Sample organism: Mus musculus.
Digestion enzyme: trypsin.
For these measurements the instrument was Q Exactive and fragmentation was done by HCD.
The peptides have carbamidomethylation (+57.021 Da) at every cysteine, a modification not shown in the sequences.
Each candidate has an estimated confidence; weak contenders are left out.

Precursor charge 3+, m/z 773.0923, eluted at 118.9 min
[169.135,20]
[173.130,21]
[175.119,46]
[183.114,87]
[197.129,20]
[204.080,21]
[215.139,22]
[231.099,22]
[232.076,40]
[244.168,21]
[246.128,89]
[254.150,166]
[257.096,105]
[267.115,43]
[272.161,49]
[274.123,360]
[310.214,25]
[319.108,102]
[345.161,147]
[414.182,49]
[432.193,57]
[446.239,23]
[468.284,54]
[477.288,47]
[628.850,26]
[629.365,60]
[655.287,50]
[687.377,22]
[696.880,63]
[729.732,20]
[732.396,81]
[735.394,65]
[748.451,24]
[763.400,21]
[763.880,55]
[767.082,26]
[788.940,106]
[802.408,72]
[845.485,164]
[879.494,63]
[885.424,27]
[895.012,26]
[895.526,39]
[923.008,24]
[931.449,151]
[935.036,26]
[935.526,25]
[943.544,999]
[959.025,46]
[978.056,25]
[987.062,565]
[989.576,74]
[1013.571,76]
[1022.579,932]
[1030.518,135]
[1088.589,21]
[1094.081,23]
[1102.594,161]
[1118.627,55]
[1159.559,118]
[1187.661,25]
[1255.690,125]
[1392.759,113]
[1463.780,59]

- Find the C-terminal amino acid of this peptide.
  It is lysine (K).

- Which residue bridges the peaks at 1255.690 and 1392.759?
  They sit 137.069 apart, and that matches histidine (H) (residue mass 137.059).

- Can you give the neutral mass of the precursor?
  Neutral mass = 3 × (m/z − 1.00728) = 2316.255 Da.

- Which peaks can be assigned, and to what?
  169.135 -> internal PV-CO, 197.129 -> internal PV, 204.080 -> internal CA-CO, 232.076 -> internal CA, 246.128 -> a2, 274.123 -> b2, 310.214 -> internal PVL, 319.108 -> internal CAS, 345.161 -> b3, 414.182 -> b4-H2O, 432.193 -> b4, 446.239 -> internal FQVA, 696.880 -> y11^2+, 732.396 -> y12^2+, 735.394 -> y19^3+, 748.451 -> y6, 767.082 -> parent-H2O^3+, 788.940 -> y13^2+, 845.485 -> y14^2+, 895.012 -> y15^2+, 935.036 -> y16-NH3^2+, 943.544 -> y16^2+, 978.056 -> y17-H2O^2+, 987.062 -> y17^2+, 1013.571 -> y18-H2O^2+, 1022.579 -> y18^2+, 1094.081 -> y19-NH3^2+, 1102.594 -> y19^2+, 1118.627 -> y9, 1255.690 -> y10, 1392.759 -> y11, 1463.780 -> y12

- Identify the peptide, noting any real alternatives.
  LCASPVLLAHHEQLFQVARK
ID confidence: 99%
Other candidates: n/a